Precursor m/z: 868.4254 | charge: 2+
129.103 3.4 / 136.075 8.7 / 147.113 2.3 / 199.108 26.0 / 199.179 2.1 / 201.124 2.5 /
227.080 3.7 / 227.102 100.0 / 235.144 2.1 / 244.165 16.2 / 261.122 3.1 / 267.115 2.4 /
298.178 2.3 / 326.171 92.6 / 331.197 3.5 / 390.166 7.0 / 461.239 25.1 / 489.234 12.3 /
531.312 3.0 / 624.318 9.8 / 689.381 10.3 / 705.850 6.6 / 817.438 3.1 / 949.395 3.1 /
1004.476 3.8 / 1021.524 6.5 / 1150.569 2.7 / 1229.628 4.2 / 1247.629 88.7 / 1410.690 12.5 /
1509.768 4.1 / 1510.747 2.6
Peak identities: 129.103 y1-H2O, 136.075 immonium Y, 147.113 y1, 199.108 a2, 201.124 internal SL, 227.102 b2, 244.165 y2, 261.122 internal YP, 298.178 a3, 326.171 b3, 331.197 y3, 390.166 internal YPE, 461.239 a4, 489.234 b4, 531.312 y5, 624.318 y12++, 689.381 y7, 705.850 y13++, 817.438 y8, 1021.524 y10, 1150.569 y11, 1229.628 y12-H2O, 1247.629 y12, 1410.690 y13, 1509.768 y14
First choice: PEVYPEGFQGTSLSPK
ID confidence: 90%
Modified residues: none
Molecular formula: C79H118N18O26
Theoretical neutral mass: 1734.8465 Da
Precursor mass error: -5.9 ppm
Source protein: Propionyl-CoA carboxylase alpha chain, mitochondrial (pcca-1, Q19842)
Position in protein: 491-506
Organism: Caenorhabditis elegans
Precursor neutral mass: 1734.836 Da
Cleavage: one end was not made by the enzyme

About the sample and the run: The sample originates from Caenorhabditis elegans. The study asks how C. elegans encodes a learned salt concentration, and seeks neuronal targets of the kinase PKC-1. Neuron-specific proteins were biotinylated by pan-neuronal TurboID and enriched with streptavidin. Total and phosphopeptide profiles were then compared between pkc-1 loss-of-function mutants and worms expressing gain-of-function pkc-1 pan-neuronally, in triplicate. Sample conditions: material: whole animals, neuronal proteins labelled by TurboID; genotype: pkc-1(nj3) loss of function; pan-neuronal TurboID; time: young adult; extract: streptavidin-enriched proteins, total peptides. The peptides result from digestion with trypsin. Fragment spectra were generated by HCD and measured on Q Exactive HF.